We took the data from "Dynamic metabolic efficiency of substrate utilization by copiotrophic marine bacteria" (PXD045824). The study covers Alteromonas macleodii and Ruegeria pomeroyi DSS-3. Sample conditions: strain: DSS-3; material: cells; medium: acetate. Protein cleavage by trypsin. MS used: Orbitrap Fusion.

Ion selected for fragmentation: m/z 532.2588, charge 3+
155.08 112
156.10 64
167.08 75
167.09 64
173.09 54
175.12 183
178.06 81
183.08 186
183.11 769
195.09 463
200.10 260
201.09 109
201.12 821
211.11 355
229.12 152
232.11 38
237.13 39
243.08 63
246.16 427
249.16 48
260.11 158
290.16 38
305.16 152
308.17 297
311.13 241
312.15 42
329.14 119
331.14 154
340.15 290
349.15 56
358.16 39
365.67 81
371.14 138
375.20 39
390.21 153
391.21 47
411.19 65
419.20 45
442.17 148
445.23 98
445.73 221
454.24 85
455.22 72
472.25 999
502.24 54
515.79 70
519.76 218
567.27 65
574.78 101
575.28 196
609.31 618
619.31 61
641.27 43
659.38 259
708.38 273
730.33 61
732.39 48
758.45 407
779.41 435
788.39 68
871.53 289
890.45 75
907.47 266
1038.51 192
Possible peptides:
- EVEAQMQAVHPEAR (0.99)
Chemical formula: C66H107N21O23S; Calculated monoisotopic mass: 1593.7569 Da; Error: -1.5 ppm; From protein: Acetylornithine deacetylase (argE-1, Q5LPN6); Measured neutral mass: 1593.755 Da; Order taken from the database: E1-V2, A4-Q5
Labelled peaks:
y4	472.25
a2	201.12
y5	609.31
y7	779.41
y2	246.16
b2-H2O	211.11
internal AVH	308.17
b3-H2O	340.15
y6	708.38
y8	907.47
internal AQ	200.10
internal EAQ-H2O	311.13
y8-NH3++	445.73
y9++	519.76
y10-NH3++	575.28
y9	1038.51
internal EA-H2O	183.08
y1	175.12
internal QM	260.11
internal AQM	331.14
y7++	390.21
y5++	305.16
b2	229.12
internal EAQ	329.14
internal EA	201.09
y10-H2O++	574.78
y8-H2O++	445.23
y8++	454.24
y8-NH3	890.45
y4-NH3	455.22
b4-H2O	411.19
y11++	619.31
internal EA-CO	173.09
internal VH	237.13
y3	375.20
b3	358.16
internal QM-CO	232.11